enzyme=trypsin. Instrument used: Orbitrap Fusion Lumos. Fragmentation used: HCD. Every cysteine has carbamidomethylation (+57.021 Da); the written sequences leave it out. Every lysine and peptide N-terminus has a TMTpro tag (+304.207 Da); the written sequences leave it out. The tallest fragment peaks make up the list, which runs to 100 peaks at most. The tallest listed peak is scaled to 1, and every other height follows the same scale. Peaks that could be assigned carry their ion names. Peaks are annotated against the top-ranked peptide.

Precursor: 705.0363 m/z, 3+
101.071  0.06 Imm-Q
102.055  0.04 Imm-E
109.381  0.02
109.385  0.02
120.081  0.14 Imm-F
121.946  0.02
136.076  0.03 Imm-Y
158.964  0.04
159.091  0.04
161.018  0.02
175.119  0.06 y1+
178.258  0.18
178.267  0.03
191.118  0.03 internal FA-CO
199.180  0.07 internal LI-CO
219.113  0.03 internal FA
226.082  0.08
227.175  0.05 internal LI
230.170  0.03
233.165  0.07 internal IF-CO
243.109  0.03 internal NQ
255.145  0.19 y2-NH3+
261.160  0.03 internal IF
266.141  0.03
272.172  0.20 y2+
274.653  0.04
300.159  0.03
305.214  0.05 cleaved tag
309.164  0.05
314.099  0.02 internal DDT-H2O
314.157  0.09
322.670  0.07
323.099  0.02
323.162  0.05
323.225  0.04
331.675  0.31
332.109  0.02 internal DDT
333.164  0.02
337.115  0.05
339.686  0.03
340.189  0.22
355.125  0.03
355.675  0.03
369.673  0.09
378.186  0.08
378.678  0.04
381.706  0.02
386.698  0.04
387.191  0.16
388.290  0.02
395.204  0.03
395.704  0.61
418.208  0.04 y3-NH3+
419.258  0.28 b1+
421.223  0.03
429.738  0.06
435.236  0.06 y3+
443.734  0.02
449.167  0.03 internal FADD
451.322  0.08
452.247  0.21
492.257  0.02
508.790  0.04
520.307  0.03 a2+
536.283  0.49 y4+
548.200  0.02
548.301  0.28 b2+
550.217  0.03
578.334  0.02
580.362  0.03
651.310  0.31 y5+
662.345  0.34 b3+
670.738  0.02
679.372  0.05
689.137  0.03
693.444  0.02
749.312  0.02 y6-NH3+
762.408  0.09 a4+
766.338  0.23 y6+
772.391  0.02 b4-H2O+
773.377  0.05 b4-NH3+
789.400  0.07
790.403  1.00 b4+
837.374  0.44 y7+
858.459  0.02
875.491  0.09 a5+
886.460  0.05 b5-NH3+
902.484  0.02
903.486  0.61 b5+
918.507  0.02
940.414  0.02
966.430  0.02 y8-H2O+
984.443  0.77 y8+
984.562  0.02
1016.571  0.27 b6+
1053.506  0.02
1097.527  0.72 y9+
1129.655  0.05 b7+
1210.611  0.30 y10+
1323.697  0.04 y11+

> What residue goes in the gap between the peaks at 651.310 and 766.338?
Subtraction gives 115.028, which matches the residue mass of aspartate (D) (115.027).

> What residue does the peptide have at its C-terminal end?
Arginine, i.e. R.

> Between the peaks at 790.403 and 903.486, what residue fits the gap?
A residue mass of 113.084, that of leucine or isoleucine (L/I), matches the observed gap of 113.083.

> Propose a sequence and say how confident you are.
NENQLIIFADDTYPR, probability 0.99

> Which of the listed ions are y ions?
y1, y2, y3, y4, y5, y6, y7, y8, y9, y10 and y11.

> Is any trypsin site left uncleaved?
Count: 0.

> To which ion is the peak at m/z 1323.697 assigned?
The peak at m/z 1323.697 is y11+: the last 11 residues (LIIFADDTYPR), charge 1+.